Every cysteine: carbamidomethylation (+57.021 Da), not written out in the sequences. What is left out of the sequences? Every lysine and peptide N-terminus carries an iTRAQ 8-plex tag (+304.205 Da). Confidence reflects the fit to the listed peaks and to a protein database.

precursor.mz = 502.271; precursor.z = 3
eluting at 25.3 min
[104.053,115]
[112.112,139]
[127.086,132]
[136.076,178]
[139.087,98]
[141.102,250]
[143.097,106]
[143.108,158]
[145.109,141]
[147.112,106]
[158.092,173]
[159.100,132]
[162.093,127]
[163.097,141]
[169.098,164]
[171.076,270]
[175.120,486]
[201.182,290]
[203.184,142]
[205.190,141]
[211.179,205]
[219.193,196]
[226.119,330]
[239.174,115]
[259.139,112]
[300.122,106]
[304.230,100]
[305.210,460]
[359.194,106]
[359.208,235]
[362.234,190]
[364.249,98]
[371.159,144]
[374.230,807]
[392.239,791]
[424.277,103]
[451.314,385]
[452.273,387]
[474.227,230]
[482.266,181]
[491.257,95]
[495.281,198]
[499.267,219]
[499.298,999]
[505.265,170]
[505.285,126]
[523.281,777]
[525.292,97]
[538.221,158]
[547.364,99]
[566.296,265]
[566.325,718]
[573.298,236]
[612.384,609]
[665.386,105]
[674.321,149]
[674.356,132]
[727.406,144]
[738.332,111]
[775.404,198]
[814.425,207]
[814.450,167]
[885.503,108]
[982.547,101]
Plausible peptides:
1) SMPASDLPQVR: firm
Cleavages seen: 7 of 10; Source protein: Unconventional myosin-Id (MYO1E, A0ABI7Y7B4); Protein positions: 847-857; Taxon: Felis catus; Order not fixed by the main ion series: P3-A4, P8-V10
Peak labels: 104.053 immonium M, 158.092 y1-NH3, 175.120 y1, 305.210 cleaved tag, 364.249 a1, 371.159 internal PASD, 392.239 b1, 482.266 y4-NH3, 495.281 a2, 499.298 y4, 505.265 b2-H2O, 523.281 b2, 612.384 y5, 727.406 y6, 814.450 y7, 982.547 y9

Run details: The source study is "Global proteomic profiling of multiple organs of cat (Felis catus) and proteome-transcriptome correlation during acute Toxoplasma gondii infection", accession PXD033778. The sample is from Felis catus. Sample details: time: 7 days post-infection. Enzyme: trypsin. Instrument | TripleTOF 5600.